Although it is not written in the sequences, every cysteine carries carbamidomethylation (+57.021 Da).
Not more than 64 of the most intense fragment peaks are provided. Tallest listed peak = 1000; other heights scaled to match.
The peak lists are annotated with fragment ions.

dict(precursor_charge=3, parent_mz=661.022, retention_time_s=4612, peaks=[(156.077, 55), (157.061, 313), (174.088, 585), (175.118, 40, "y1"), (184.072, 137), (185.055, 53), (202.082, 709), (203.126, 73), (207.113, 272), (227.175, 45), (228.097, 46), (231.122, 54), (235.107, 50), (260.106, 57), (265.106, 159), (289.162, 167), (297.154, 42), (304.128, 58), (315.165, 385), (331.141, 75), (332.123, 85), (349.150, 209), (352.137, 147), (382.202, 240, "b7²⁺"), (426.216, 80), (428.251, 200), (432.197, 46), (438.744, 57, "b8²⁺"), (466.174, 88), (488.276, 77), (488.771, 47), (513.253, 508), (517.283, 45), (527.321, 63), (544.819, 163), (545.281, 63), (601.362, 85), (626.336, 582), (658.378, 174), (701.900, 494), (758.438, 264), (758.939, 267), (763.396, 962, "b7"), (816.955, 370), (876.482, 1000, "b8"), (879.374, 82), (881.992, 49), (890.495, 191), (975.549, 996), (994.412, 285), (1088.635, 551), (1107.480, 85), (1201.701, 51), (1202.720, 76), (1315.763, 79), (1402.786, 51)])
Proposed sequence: IFTGSTRLDGNAIVDFVR
Chance of being right: 0.30
Alternatives: VGYTPDWIFLLRNVMR picked at isotope +1 (0.10)
More than one peptide fits the precursor and some of the fragments.

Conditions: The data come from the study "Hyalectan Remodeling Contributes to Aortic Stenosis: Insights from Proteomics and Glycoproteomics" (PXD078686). Taxonomy: Homo sapiens. Cleavage enzyme: trypsin. The mass spectrometer used was Q Exactive HF, with HCD as the fragmentation method.